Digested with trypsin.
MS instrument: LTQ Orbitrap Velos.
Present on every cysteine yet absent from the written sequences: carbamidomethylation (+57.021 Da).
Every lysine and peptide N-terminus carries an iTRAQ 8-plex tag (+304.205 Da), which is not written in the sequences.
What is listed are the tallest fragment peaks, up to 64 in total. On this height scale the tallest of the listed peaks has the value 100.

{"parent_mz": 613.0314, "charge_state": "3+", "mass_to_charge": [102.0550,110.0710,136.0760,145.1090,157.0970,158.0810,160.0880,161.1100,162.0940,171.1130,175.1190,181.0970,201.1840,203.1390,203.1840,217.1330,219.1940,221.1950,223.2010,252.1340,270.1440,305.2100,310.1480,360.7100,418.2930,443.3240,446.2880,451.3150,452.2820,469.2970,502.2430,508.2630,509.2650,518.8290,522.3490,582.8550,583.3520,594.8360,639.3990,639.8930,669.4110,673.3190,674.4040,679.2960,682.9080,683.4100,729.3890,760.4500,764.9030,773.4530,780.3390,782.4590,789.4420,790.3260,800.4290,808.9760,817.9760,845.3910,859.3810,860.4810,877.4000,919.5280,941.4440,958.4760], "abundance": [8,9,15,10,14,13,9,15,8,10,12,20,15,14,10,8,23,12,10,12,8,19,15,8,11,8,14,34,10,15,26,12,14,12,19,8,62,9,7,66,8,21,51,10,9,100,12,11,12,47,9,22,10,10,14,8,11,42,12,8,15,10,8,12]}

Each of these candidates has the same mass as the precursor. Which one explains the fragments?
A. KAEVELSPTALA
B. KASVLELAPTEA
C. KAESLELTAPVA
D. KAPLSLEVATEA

Final answer: A, KAEVELSPTALA.

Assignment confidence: confident, 99%
What each peak is:
| m/z | ion |
|---|---|
| 102.0550 | immonium E |
| 203.1390 | y_2 |
| 252.1340 | int PTA-H2O |
| 270.1440 | int PTA |
| 305.2100 | cleaved tag |
| 469.2970 | b_3++ |
| 518.8290 | b_4++ |
| 583.3520 | b_5++ |
| 639.8930 | b_6++ |
| 674.4040 | b_7-H2O++ |
| 683.4100 | b_7++ |
| 773.4530 | b_9-H2O++ |
| 782.4590 | b_9++ |
| 808.9760 | b_10-H2O++ |
| 817.9760 | b_10++ |